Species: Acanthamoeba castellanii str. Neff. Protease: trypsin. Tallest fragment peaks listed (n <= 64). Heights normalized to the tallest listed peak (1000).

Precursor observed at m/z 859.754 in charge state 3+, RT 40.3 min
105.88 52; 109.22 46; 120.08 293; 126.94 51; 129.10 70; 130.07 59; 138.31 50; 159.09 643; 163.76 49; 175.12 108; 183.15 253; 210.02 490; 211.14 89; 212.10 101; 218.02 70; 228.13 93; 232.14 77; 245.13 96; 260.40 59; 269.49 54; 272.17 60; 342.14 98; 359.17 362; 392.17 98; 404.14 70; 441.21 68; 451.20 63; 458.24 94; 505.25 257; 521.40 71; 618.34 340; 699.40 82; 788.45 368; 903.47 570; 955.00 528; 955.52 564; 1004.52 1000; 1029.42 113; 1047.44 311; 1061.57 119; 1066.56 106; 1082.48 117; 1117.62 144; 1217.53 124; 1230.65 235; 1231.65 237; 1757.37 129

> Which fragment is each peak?
159.09: imm. W, 175.12: y1, 228.13: internal NL, 232.14: y2, 392.17: y3, 505.25: y4, 618.34: y5, 788.45: y7, 903.47: y8, 1004.52: y9, 1029.42: b9-H2O, 1047.44: b9, 1117.62: y10, 1231.65: y11

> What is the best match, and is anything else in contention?
EGC(+57.02)DKTENLWLNLTDGLILC(+57.02)GR [secure, 99%]

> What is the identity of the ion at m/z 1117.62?
You are looking at y10 at m/z 1117.62, which corresponds to the last 10 residues (LTDGLILCGR), charge 1+.

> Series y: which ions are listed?
y1, y2, y3, y4, y5, y7, y8, y9, y10 and y11.